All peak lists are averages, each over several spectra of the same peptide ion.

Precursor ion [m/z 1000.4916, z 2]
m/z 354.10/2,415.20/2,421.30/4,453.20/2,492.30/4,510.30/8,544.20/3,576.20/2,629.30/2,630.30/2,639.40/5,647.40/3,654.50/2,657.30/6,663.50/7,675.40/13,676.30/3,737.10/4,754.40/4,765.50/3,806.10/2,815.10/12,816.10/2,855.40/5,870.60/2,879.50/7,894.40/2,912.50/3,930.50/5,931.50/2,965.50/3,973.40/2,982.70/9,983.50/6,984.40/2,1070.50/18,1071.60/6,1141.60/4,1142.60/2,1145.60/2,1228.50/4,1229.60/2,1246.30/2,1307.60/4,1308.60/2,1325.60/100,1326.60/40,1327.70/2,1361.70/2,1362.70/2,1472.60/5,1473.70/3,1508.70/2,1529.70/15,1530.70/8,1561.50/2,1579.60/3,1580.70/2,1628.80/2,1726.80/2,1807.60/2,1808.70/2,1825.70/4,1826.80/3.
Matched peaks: 1325.60 y12, 1326.60 y12 iso1, 1070.50 y9, 1529.70 y14, 675.40 b6, 815.10 y15 2+, 510.30 b5-H2O, 1530.70 y14 iso1, 663.50 y12 2+, 879.50 y16 2+, 657.30 b6-H2O, 983.50 y8, 1071.60 y9 iso1, 855.40 y7, 639.40 y5, 1472.60 y13, 930.50 b9, 1307.60 y12-H2O, 1141.60 y10, 737.10 y13 2+, 421.30 y3, 492.30 y4, 1579.60 b15, 912.50 b9-H2O, 765.50 y14 2+, 1473.70 y13 iso1, 965.50 y8-H2O, 647.40 a6, 676.30 b6 iso1, 1726.80 b16, 1508.70 b14, 453.20 b4-H2O, 1580.70 b15 iso1, 984.40 y8 iso1, 1361.70 b13, 1142.60 y10 iso1, 931.50 b9 iso1, 1145.60 b11, 1362.70 b13 iso1
Proposed sequence: EIEVGFPSASQTDFAFVR, secure, 99%
Modified residues: none; Bond coverage: 13 of 17; Species: Schizosaccharomyces pombe

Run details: The specimen is from Schizosaccharomyces pombe. Ions fragmented via CID. Expect fragment mass errors of up to 0.5 m/z.